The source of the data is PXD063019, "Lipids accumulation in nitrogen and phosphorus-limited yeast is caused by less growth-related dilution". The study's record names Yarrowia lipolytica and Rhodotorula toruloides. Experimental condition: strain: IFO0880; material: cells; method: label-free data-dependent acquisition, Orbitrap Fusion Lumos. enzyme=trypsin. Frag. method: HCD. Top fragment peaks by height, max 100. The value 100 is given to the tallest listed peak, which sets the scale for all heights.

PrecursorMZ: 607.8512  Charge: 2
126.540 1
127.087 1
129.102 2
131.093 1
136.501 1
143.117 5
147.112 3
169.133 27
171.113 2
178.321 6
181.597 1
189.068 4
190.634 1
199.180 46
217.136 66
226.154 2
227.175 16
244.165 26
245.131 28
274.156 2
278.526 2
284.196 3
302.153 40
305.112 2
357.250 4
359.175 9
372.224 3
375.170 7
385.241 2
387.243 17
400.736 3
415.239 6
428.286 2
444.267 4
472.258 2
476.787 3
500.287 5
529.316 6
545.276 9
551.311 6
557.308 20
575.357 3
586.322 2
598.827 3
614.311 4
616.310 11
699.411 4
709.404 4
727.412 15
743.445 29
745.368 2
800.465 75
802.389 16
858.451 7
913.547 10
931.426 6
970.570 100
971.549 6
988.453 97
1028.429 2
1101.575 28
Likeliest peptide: LMGIGPAFAIPK
Est. probability: 65%
Also possible: IMGIGPAFAIPK [35%]
Observed mass: 1213.688 Da
Peak assignments, assuming the first: y1-18 129.102, internal GI-28 143.117, y1 147.112, internal GI 171.113, internal MG 189.068, a2 217.136, y2-18 226.154, y2 244.165, b2 245.131, a3 274.156, b3 302.153, y3 357.250, internal MGIG 359.175, y7^2 372.224, a4 387.243, y8^2 400.736, b4 415.239, y4 428.286, b5 472.258, internal PAFAI 500.287, y11^2 551.311, y5 575.357, y7 743.445, y8 800.465, b9 858.451, y9 913.547, y10 970.570